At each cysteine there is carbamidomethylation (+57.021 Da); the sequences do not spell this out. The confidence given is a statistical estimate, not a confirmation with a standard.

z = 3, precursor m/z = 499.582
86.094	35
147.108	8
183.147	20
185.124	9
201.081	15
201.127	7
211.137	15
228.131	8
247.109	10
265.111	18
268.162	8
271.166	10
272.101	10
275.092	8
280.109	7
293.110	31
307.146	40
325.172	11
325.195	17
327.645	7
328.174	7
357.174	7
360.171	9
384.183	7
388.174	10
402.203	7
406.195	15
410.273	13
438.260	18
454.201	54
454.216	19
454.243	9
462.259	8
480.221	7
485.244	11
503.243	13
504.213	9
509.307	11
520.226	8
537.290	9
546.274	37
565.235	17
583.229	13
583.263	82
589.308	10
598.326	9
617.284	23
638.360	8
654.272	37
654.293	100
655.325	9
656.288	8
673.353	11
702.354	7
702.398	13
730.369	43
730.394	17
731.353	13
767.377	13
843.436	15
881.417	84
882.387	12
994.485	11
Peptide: EYLPIGGLAEFCK (99%)
Modified residues: only the fixed ones
Calculated mass: 1495.7381 Da
Cleavages seen: 10 of 12
Neutral mass: 1495.724 Da
Order not shown by the fragments: E1-Y2, C12-K13
Peak annotations:
  654.293 y5
  881.417 y8
  583.263 y4
  730.369 b7
  307.146 y2
  546.274 y10++
  86.094 immonium L/I
  293.110 b2
  454.216 y3
  565.235 y4-H2O
  406.195 b3
  503.243 b4
  767.377 y6
  673.353 b6
  994.485 y9
  485.244 b4-H2O
  509.307 internal PIGGLA
  598.326 b5-H2O
  268.162 internal PIG
  228.131 internal IGG
  327.645 y5++
  384.183 y6++

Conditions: Material from Homo sapiens was analysed. Experimental condition: strain: 585A1 induced pluripotent stem cell line; material: cells. Enzymatic digestion was performed using trypsin. Instrument used: TripleTOF 5600.